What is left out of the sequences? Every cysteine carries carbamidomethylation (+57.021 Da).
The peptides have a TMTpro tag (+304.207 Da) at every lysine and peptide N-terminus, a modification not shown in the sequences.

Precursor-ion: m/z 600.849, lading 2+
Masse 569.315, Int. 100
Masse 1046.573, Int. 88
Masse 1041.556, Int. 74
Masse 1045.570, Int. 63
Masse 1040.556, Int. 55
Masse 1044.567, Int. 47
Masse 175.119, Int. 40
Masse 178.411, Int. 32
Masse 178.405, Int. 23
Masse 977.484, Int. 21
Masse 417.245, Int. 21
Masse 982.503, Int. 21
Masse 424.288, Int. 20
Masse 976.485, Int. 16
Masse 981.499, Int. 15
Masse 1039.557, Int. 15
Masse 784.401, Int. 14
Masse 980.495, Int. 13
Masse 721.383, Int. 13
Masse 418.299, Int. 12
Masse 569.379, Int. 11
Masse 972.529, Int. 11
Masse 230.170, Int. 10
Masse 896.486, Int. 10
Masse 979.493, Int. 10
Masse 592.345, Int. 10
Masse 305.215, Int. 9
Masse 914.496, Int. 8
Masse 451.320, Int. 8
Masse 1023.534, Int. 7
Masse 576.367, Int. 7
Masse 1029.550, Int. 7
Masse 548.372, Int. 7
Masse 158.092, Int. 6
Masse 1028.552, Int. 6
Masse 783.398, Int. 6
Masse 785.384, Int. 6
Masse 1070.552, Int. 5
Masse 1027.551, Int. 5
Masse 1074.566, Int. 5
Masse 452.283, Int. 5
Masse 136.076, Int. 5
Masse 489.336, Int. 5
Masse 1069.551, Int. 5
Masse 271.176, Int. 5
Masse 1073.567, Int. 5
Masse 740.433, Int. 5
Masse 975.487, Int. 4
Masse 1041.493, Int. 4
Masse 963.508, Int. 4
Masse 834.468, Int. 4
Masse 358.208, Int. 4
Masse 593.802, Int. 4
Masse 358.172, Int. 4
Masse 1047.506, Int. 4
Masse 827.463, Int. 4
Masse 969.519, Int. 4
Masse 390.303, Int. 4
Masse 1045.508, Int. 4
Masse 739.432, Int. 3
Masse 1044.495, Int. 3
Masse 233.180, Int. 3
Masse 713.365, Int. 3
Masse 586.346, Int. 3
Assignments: y1 (175.119), y7 (783.398), b1 (418.299), b2 (489.336), b3 (576.367), b4 (739.432), y1-NH3 (158.092), y2-NH3 (271.176), y3-NH3 (358.208), a1 (390.303), a3 (548.372), Y immonium (136.076), whole tag (305.215)
Proposed peptide: IASYSSLR
Probability correct: 0.90
Elemental formula: C47[13C]7H90N12[15N]2O16
Monoisotopic mass: 1199.6835 Da
Explained intensity: 12%
Protein: Integrator complex assembly factor BRAT1 (BRAT1, Q6PJG6)
Residues: 730-737
Organism: Homo sapiens
Precursor neutral mass: 1199.683 Da
Order not fixed by the main ion series: S5-L7

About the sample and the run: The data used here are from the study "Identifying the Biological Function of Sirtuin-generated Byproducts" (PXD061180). Organism(s): Homo sapiens. Experimental condition: strain: HCT116; material: cell lysate; extract: soluble fraction after 48-58 °C heat gradient; multiplexed treatments: water control, O-acetyl-ADP-ribose, ADP-ribose, nicotinamide, NAD, AMP (1 mM each). Peptides were generated by digestion with trypsin. Setup: Orbitrap Fusion Lumos, HCD.